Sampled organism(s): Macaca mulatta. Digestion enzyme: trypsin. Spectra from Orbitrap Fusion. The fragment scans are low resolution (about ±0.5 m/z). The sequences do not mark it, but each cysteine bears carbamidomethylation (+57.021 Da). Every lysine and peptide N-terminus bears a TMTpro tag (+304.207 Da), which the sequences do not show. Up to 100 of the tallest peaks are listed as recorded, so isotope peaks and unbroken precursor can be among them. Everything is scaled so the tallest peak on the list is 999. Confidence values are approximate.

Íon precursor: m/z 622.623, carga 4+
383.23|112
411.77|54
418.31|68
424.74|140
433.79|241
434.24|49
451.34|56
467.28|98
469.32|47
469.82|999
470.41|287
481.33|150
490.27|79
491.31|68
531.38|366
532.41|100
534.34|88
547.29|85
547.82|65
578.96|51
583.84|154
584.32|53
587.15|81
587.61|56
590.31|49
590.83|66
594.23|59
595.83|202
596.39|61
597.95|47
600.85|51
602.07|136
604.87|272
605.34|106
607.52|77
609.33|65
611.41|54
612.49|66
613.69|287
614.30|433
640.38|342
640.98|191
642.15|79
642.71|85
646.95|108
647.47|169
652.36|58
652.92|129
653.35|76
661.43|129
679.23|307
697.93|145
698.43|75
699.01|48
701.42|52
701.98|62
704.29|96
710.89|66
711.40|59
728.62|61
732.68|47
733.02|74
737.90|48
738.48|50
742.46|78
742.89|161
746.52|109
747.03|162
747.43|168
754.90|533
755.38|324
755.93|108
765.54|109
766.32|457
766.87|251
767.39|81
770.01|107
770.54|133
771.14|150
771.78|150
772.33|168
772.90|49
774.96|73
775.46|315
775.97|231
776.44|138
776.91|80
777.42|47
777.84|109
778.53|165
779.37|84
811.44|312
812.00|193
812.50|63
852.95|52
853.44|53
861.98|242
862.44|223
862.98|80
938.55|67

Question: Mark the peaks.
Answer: 418.31 b1, 433.79 b5++, 469.82 y5++, 531.38 b2, 532.41 b2 iso1, 604.87 b8++, 640.38 y8++, 661.43 b9++, 697.93 y9++, 754.90 y10++, 765.54 b4, 775.46 b11++, 811.44 y11++, 861.98 y12++, 938.55 y5

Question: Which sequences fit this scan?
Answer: LIPHTINDLVEPPKHR (confidence 99%)

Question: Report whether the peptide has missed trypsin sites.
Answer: It contains 1, located after K14.

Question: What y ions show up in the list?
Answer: y5, y8, y9, y10, y11 and y12.

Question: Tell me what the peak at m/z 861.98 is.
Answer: The m/z 861.98 peak is y12++, meaning the last 12 residues (TINDLVEPPKHR), charge 2+.

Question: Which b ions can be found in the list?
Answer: b1, b2, b4, b5, b8, b9 and b11.